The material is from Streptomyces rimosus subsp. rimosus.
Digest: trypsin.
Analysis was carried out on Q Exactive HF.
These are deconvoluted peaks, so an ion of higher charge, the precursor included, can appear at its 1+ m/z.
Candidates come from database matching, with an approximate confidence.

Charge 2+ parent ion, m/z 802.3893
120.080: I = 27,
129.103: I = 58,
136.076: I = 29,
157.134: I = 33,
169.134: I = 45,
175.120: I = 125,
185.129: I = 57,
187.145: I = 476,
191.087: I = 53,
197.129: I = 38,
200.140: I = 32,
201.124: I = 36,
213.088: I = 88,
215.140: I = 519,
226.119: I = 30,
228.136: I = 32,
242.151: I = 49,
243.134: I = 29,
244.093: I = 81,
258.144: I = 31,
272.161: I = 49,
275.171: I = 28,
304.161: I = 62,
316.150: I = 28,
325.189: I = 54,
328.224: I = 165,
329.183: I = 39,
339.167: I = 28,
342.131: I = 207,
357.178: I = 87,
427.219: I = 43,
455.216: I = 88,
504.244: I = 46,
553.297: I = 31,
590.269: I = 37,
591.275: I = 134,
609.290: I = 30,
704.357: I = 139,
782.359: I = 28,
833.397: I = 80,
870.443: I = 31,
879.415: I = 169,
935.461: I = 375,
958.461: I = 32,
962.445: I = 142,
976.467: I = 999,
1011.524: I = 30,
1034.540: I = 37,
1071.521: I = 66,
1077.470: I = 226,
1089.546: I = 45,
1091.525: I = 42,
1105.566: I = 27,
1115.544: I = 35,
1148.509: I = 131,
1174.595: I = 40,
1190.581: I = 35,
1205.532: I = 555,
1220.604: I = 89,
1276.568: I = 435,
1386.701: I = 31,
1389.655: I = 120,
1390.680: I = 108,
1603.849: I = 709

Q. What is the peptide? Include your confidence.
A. TLLAGADEELSAEER (90%)

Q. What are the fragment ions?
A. 175.12 y1, 304.16 y2, 504.24 y4, 591.28 y5, 704.36 y6, 833.40 y7, 962.45 y8, 1077.47 y9, 1148.51 y10, 1205.53 y11, 1276.57 y12, 1389.66 y13, 215.14 b2, 328.22 b3, 197.13 b2-H2O, 187.15 a2, 157.13 int LA-CO, 185.13 int LA, 201.12 int LS, 242.15 int LAG, 243.13 int EL, 244.09 int GAD, 272.16 int LSA

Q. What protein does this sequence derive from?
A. Prolyl tripeptidyl peptidase (ptpA1, A0ABY3Z0H3), residues 67 to 81.

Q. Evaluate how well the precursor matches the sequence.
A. Against the calculated m/z of 802.3941, the error is -6.0 ppm.

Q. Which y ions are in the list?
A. y1, y2, y4, y5, y6, y7, y8, y9, y10, y11, y12 and y13.

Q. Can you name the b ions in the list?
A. b2 and b3.